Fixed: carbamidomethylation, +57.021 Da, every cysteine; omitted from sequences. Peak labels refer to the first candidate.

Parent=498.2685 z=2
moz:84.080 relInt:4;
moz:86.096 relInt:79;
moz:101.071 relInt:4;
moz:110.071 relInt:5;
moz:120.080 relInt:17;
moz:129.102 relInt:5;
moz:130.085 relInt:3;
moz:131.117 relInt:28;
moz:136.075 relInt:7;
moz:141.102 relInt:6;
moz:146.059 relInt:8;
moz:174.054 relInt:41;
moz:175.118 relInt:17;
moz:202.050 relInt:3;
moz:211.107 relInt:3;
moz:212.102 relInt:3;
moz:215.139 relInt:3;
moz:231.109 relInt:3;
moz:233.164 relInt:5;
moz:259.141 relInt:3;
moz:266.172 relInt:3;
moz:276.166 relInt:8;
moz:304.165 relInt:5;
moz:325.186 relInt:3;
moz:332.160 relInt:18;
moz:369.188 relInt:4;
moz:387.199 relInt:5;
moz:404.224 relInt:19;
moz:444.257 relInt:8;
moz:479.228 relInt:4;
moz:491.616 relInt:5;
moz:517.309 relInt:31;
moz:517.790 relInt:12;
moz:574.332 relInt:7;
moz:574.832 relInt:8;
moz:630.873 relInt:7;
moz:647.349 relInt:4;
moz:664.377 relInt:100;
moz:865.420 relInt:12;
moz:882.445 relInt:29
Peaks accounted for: y1 +R = 175.118; y2 +T = 276.166; y3 +Q = 404.224; y4 +L = 517.309; y5 +F = 664.377; y6 +W(diox) = 882.445; b2 +LW(diox) = 332.160; b3 +F = 479.228; y2-NH3 = 259.141; y3-NH3 = 387.199; y5-NH3 = 647.349; y6-NH3 = 865.420; a2 = 304.165; imm. L/I = 86.096; imm. Q = 101.071; imm. F = 120.080
Proposed peptide: LW(diox)FLQTR, 90%
Elemental formula: C47H70N12O12 | Precursor error: -1.2 ppm | Intensity explained: 66% | Cleavages seen: 6 of 6 | Observed mass: 994.522 Da

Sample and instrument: Biological source: Prevotella intermedia ATCC 25611 = DSM 20706. Experimental condition: strain: ATCC 25611; medium: brain-heart infusion and tryptic soy broth with hemin, vitamin K and cysteine; time: 24 h growth. The digestion used trypsin. These spectra were measured on Orbitrap Fusion Lumos.